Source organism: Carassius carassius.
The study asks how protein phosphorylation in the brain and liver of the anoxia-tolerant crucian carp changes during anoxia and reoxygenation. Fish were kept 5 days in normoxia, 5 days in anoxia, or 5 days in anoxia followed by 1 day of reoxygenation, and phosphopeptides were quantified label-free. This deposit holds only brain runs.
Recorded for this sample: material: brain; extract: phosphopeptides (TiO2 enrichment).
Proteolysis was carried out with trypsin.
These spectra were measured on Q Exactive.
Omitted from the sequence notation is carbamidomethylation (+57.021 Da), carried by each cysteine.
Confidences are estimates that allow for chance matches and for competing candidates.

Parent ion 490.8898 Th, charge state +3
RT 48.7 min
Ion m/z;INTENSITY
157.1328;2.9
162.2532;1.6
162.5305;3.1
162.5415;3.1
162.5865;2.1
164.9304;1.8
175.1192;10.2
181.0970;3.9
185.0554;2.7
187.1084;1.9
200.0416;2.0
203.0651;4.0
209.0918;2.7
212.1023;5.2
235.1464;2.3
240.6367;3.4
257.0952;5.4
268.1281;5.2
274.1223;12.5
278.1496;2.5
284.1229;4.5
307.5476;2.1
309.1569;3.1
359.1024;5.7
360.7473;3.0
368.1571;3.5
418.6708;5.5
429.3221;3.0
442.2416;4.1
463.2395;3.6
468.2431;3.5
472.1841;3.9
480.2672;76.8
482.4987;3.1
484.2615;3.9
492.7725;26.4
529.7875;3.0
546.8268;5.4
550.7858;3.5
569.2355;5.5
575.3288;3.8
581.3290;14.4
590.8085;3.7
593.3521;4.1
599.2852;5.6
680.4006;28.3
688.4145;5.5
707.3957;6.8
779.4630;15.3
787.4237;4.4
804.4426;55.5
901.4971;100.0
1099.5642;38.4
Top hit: LCDT[Phospho]PPNLPHAR (99%)
Molecular formula: C59H96N19O21PS; Calculated monoisotopic mass: 1469.6486 Da; Precursor mass error: -0.7 ppm; Share of listed intensity explained: 67%; Cleavages seen: 7 of 11; Observed mass: 1469.648 Da; Order not fixed by the main ion series: L1-C2, D3-T4, P9-A11
Peak identities:
901.4971	y_8
480.2672	y_4
804.4426	y_7
1099.5642	y_10-H3PO4
492.7725	y_9-H3PO4^2
274.1223	b_2
175.1192	y_1
707.3957	y_6
569.2355	b_5-H3PO4
212.1023	int PN
787.4237	y_7-NH3
593.3521	y_5
472.1841	b_4-H3PO4
463.2395	y_4-NH3
240.6367	y_4^2
309.1569	int PPN